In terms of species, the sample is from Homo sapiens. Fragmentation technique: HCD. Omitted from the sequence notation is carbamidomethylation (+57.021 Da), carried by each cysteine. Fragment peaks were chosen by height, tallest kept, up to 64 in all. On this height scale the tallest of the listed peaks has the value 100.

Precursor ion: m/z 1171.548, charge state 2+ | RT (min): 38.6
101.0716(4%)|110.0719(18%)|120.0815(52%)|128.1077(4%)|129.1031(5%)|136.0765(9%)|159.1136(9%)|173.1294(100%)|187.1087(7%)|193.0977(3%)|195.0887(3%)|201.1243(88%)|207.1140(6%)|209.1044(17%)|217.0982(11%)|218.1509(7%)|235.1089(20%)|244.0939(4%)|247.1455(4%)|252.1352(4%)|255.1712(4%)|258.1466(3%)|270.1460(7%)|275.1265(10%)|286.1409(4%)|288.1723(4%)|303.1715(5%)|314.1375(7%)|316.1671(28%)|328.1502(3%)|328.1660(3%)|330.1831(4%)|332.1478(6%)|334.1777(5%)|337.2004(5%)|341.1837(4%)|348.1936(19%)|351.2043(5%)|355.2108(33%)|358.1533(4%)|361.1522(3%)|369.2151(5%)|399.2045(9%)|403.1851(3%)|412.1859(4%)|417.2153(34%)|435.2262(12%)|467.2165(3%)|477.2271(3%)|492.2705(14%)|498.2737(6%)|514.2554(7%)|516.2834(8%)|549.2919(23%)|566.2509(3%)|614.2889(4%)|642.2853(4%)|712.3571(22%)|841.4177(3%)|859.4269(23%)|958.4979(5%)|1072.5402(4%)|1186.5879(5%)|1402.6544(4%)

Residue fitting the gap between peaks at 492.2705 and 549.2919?
The two peaks differ by 57.0214; this matches glycine (G), residue mass 57.0215.

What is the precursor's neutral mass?
(m/z − 1.00728) × 2 = 2341.081 Da.

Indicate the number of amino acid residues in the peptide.
It contains 21 residues.

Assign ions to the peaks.
218.1509 (y2 +AK); 355.2108 (y3 +H); 492.2705 (y4 +H); 549.2919 (y5 +G); 712.3571 (y6 +Y); 859.4269 (y7 +F); 958.4979 (y8 +V); 1072.5402 (y9 +N); 1186.5879 (y10 +N); 1402.6544 (y12 +SE); 201.1243 (b2 +TV); 348.1936 (b3 +F); 435.2262 (b4 +S); 129.1031 (y1-H2O); 337.2004 (y3-H2O); 330.1831 (b3-H2O); 417.2153 (b4-H2O); 516.2834 (b5-H2O); 173.1294 (a2); 159.1136 (SV-CO internal); 187.1087 (SV internal); 195.0887 (GH internal); 207.1140 (FS-CO internal); 209.1044 (HA internal); 217.0982 (FS-H2O internal); 235.1089 (FS internal); 244.0939 (EN internal); 247.1455 (VF internal); 258.1466 (SVA internal); 275.1265 (HH internal); 286.1409 (VAD internal); 316.1671 (VFS-H2O internal); 328.1660 (NNV internal); 332.1478 (GHH internal); 334.1777 (VFS internal); 358.1533 (YGH internal); 403.1851 (GHHA internal); 110.0719 (imm H); 120.0815 (imm F); 136.0765 (imm Y)

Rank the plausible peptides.
TVFSVADGYSENNVFYGHHAK (very high)

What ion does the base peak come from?
The ion observed at m/z 173.1294 is a2. It represents the first 2 residues (TV), charge 1+, minus CO.

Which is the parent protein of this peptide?
WD repeat-containing protein 1 (WDR1, O75083), residues 514 to 534.

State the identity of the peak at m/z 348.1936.
The identity of the m/z 348.1936 peak is b3: the first 3 residues (TVF), charge 1+.

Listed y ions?
y2, y3, y4, y5, y6, y7, y8, y9, y10 and y12.